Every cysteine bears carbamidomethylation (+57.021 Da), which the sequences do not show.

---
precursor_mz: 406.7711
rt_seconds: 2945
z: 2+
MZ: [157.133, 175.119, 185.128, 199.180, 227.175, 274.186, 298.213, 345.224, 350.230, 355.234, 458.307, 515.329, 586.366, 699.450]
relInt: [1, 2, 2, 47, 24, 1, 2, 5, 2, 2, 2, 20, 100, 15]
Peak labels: 157.133 = int. LA-CO | 175.119 = y1 | 185.128 = int. LA | 199.180 = a2 | 227.175 = b2 | 274.186 = y2 | 298.213 = b3 | 345.224 = y3 | 350.230 = y7(2+) | 355.234 = b4 | 458.307 = y4 | 515.329 = y5 | 586.366 = y6 | 699.450 = y7
Hits:
#1 LLAGLAVR (99%)
Modifications: none; Elemental formula: C37H69N11O9; Calculated monoisotopic mass: 811.5280 Da; Precursor mass error: -0.4 ppm; Cleavages seen: 7 of 7; Protein's organism: Schizosaccharomyces pombe; Order not shown by the fragments: none

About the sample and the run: The biological source of the sample is Schizosaccharomyces pombe. Sample conditions: strain: h- cwf28-TAP::KanMX4; genotype: Cwf28 C-terminally TAP-tagged; material: tandem affinity purification eluate from cells; treatment: bait: Cwf28-TAP; medium: YE + 5S, 32 °C; extract: tandem affinity purification, tryptic digest. The protein sample was treated with trypsin for digestion. Instrument used: LTQ Orbitrap Elite. Fragmentation used: HCD.